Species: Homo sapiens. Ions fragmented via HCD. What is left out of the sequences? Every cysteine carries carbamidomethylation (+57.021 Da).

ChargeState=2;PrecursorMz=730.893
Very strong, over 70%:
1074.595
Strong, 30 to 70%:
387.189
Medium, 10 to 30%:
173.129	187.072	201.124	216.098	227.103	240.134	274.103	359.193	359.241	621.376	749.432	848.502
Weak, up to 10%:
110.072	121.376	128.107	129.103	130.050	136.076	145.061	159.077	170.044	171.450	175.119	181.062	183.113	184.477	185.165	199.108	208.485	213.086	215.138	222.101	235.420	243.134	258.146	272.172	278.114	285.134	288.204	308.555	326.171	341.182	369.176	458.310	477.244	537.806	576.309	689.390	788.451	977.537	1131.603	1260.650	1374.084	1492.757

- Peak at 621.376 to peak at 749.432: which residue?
  The spacing of 128.056 matches glutamine (Q), whose residue mass is 128.059.

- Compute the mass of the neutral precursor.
  M = (m/z − 1.00728) × 2 = 1459.771 Da.

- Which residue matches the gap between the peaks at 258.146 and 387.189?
  Subtraction gives 129.043, which matches the residue mass of glutamate (E) (129.043).

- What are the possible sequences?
  LSGEPEVQYVALR, confident

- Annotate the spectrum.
  Y immonium 136.076
int(SG) 145.061
int(GE-CO) 159.077
a2 173.129
y1 175.119
b2-H2O 183.113
int(GE) 187.072
int(EP-CO) 199.108
b2 201.124
int(EP) 227.103
b3-H2O 240.134
b3 258.146
int(SGE) 274.103
y2 288.204
int(PEV) 326.171
a4 359.193
y3 359.241
b4-H2O 369.176
b4 387.189
y4 458.310
y9²⁺ 537.806
y5 621.376
y6 749.432
y7 848.502
y8 977.537
y9 1074.595

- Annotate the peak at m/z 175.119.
  m/z 175.119 is labelled y1, which refers to the last residue (R), charge 1+.

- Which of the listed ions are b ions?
  b2, b3 and b4.